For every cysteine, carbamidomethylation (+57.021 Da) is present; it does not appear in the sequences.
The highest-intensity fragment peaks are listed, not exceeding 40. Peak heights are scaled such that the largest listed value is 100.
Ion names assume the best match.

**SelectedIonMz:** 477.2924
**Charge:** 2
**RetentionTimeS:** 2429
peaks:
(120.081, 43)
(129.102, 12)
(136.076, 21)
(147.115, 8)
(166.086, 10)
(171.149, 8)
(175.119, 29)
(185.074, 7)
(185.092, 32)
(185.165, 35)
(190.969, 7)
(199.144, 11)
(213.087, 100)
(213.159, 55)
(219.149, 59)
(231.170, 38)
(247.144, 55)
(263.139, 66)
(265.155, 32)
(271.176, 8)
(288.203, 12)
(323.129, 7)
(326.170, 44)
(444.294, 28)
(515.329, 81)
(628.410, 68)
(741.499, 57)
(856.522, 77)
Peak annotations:
mz,ion
175.119,y(1)
288.203,y(2)
444.294,y(4)
515.329,y(5)
628.410,y(6)
741.499,y(7)
856.522,y(8)
213.087,b(2)
326.170,b(3)
271.176,y(2)-17
185.092,a(2)
185.165,int VI-28
213.159,int VI
Possible peptides:
1) PDLLAGVIR [high]
Modified residues: none | Calculated monoisotopic mass: 952.5706 Da | Precursor error: -0.3 ppm | Intensity explained: 62% | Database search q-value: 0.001 | Source protein: Beta-xylosidase alpha-L-arabinofuranosidase 2-like (OLEA9_A062204, A0A8S0P6X0) | Position in protein: 280-288 | Species: Olea europaea | Neutral mass: 952.570 Da | Residues whose order the peaks leave open: G6-V7

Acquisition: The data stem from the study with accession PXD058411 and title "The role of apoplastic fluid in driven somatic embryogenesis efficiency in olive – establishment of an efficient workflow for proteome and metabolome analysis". The sample material stems from Olea europaea subsp. europaea. Recorded for this sample: strain: cultivar Galega vulgar, embryogenic line; material: conditioned culture medium (secretome). The digestion used trypsin. Acquisition instrument: Orbitrap Exploris 240.